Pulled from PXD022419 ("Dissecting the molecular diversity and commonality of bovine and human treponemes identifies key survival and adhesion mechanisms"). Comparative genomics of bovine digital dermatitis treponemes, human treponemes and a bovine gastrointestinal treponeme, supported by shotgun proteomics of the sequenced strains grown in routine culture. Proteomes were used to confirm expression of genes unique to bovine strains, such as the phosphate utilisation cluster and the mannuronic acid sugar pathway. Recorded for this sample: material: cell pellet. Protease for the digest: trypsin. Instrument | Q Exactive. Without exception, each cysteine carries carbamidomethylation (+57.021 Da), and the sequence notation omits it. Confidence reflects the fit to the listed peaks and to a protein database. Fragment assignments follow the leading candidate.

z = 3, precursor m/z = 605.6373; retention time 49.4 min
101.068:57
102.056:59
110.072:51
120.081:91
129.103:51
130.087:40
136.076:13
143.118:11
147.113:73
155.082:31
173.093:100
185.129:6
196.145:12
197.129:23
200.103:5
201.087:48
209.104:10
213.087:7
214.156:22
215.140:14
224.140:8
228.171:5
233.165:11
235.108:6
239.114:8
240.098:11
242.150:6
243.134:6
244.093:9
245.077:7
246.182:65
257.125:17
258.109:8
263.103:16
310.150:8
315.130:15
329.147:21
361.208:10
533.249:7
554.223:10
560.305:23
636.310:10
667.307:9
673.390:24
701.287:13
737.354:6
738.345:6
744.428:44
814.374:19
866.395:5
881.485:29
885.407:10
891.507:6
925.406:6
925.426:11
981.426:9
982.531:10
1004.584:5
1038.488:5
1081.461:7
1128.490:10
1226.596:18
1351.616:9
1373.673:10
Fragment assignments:
m/z 102.06: imm E
m/z 110.07: imm H
m/z 120.08: imm F
m/z 129.10: y1-H2O
m/z 130.09: y1-NH3
m/z 147.11: y1
m/z 173.09: a2
m/z 185.13: AL internal
m/z 200.10: AQ internal
m/z 201.09: b2
m/z 209.10: HA internal
m/z 214.16: QL-CO internal
m/z 228.17: y2-H2O
m/z 235.11: FD-CO internal
m/z 239.11: TH internal
m/z 240.10: EQ-H2O internal
m/z 242.15: QL internal
m/z 244.09: QD internal
m/z 245.08: DE internal
m/z 246.18: y2
m/z 258.11: EQ internal
m/z 263.10: FD internal
m/z 310.15: THA internal
m/z 315.13: AQD internal
m/z 329.15: b3
m/z 361.21: y3
m/z 560.31: y5
m/z 673.39: y6
m/z 744.43: y7
m/z 881.49: y8
m/z 982.53: y9
m/z 1226.60: y11
m/z 1373.67: y12
ID: AEQLFDETHALAQDVK, 99%
Monoisotopic mass: 1813.8846 Da
Share of listed intensity explained: 71%
Cleavages seen: 12 of 15
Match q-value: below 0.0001
Stretches of unproven order: A1-E2, D6-E7, A12-Q13